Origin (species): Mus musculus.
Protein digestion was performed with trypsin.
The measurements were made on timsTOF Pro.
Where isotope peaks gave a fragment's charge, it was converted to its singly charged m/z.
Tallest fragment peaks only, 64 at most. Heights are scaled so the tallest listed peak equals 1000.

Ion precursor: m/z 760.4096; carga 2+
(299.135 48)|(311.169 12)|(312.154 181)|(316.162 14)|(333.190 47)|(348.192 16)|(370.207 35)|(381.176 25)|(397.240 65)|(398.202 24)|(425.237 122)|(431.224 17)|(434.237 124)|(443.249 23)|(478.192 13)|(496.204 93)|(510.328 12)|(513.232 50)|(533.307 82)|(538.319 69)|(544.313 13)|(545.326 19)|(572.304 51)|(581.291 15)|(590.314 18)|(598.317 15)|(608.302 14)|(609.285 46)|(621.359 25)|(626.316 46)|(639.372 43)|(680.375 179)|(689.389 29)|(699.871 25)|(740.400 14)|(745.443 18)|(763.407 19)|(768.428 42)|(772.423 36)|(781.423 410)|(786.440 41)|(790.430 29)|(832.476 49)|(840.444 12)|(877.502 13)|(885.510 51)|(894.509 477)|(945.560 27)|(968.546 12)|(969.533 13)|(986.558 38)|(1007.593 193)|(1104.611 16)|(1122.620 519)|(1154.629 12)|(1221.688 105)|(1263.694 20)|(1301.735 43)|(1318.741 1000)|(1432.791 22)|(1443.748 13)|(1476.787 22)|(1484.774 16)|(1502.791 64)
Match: SNPVDILTFVTWK 99%
Molecular formula: C72H110N16O20; Theoretical neutral mass: 1518.8082 Da; Mass error: -2.4 ppm; Intensity explained: 82%; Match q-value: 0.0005; Protein's organism: Mus musculus; Measured neutral mass: 1518.805 Da; Order taken from the database: W12-K13
Fragment matches:
(299.135 48) <b3>|(311.169 12) <int(NPV)>|(312.154 181) <int(PVD)>|(316.162 14) <y2-NH3>|(333.190 47) <y2>|(348.192 16) <int(TFV)>|(370.207 35) <a4>|(381.176 25) <b4-NH3>|(397.240 65) <unknown>|(398.202 24) <b4>|(425.237 122) <int(PVDI)>|(431.224 17) <unknown>|(434.237 124) <y3>|(443.249 23) <int(DILT)>|(478.192 13) <unknown>|(496.204 93) <b5-NH3>|(510.328 12) <unknown>|(513.232 50) <b5>|(533.307 82) <y4>|(538.319 69) <int(PVDIL)>|(544.313 13) <unknown>|(545.326 19) <unknown>|(572.304 51) <unknown>|(581.291 15) <unknown>|(590.314 18) <unknown>|(598.317 15) <a6>|(608.302 14) <b6-H2O>|(609.285 46) <b6-NH3>|(621.359 25) <unknown>|(626.316 46) <b6>|(639.372 43) <int(PVDILT)>|(680.375 179) <y5>|(689.389 29) <unknown>|(699.871 25) <unknown>|(740.400 14) <unknown>|(745.443 18) <unknown>|(763.407 19) <y6-H2O>|(768.428 42) <unknown>|(772.423 36) <unknown>|(781.423 410) <y6>|(786.440 41) <unknown>|(790.430 29) <unknown>|(832.476 49) <unknown>|(840.444 12) <b8>|(877.502 13) <unknown>|(885.510 51) <unknown>|(894.509 477) <y7>|(945.560 27) <unknown>|(968.546 12) <unknown>|(969.533 13) <unknown>|(986.558 38) <unknown>|(1007.593 193) <y8>|(1104.611 16) <y9-H2O>|(1122.620 519) <y9>|(1154.629 12) <unknown>|(1221.688 105) <y10>|(1263.694 20) <unknown>|(1301.735 43) <unknown>|(1318.741 1000) <y11>|(1432.791 22) <y12>|(1443.748 13) <unknown>|(1476.787 22) <unknown>|(1484.774 16) <unknown>|(1502.791 64) <unknown>